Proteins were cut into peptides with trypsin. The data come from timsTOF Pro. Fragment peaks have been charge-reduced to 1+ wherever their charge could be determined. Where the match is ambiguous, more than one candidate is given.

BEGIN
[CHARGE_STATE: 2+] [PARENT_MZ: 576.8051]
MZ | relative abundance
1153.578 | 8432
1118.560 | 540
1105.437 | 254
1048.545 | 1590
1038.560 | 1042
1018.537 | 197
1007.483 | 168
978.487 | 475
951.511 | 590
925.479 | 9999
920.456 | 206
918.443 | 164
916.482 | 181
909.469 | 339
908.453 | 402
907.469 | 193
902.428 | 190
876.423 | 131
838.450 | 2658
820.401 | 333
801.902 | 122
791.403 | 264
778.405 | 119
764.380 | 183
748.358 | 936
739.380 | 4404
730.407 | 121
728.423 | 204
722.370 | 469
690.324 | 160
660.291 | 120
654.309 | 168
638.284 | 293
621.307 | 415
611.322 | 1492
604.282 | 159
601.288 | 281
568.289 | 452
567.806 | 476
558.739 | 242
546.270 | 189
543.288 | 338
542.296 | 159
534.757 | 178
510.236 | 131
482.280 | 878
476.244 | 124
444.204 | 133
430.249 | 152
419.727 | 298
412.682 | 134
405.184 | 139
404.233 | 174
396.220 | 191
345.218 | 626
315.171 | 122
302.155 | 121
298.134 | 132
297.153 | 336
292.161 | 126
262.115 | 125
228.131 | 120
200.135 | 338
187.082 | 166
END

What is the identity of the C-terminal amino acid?
Arginine, symbol R.

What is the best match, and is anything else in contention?
NISVQEHGIR
Assignment confidence: 99%
Competing matches: none

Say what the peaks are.
345.218 y3; 482.280 y4; 611.322 y5; 739.380 y6; 838.450 y7; 419.727 y7++; 925.479 y8; 1038.560 y9; 228.131 b2; 542.296 b5; 978.487 b9; 907.469 y8-H2O; 908.453 y8-NH3; 297.153 b3-H2O; 298.134 b3-NH3; 396.220 b4-H2O; 654.309 b6-NH3; 200.135 a2; 567.806 precursor-H2O++; 568.289 precursor-NH3++; 444.204 internal SVQE

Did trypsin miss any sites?
Missed sites: 0.